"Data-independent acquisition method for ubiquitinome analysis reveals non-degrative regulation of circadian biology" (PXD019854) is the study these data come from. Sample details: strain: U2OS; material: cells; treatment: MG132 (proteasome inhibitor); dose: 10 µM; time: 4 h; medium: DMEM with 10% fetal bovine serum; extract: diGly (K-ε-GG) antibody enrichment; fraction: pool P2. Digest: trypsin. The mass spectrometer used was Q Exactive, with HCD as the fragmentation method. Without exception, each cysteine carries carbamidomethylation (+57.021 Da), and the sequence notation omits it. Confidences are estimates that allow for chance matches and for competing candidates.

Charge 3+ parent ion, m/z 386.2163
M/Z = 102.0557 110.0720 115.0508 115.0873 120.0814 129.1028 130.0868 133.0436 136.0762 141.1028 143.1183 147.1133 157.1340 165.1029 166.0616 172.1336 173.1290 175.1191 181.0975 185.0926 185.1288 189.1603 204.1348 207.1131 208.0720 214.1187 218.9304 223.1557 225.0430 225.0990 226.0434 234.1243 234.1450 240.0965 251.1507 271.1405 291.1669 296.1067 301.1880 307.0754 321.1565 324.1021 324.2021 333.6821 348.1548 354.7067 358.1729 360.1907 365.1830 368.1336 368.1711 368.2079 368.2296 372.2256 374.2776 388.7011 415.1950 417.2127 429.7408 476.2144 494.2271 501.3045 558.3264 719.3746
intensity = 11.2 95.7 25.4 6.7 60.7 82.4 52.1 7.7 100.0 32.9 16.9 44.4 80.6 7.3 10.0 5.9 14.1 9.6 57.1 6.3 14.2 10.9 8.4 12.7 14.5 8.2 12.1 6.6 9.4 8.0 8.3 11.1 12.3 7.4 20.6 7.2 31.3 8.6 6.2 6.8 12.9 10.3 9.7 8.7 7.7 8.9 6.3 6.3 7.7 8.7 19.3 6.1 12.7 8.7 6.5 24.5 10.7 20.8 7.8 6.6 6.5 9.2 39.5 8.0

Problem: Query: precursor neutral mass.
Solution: That works out to 1155.627 Da: (m/z − 1.00728) × 3.

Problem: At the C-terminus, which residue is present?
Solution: It is lysine (K).

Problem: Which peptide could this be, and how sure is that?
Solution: AIDGK[GG]GPIGSK - 99%

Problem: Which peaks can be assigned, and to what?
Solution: 129.1028 y(1)-18; 157.1340 a(2); 130.0868 y(1)-17; 147.1133 y(1); 558.3264 y(6); 291.1669 y(3); 185.1288 b(2); 234.1450 y(2); 415.1950 DGK[GG] internal; 501.3045 y(5)

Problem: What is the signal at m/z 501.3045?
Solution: m/z 501.3045 represents y(5), namely the last 5 residues (PIGSK), charge 1+.

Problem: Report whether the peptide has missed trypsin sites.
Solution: There are none.

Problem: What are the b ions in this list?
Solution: b2.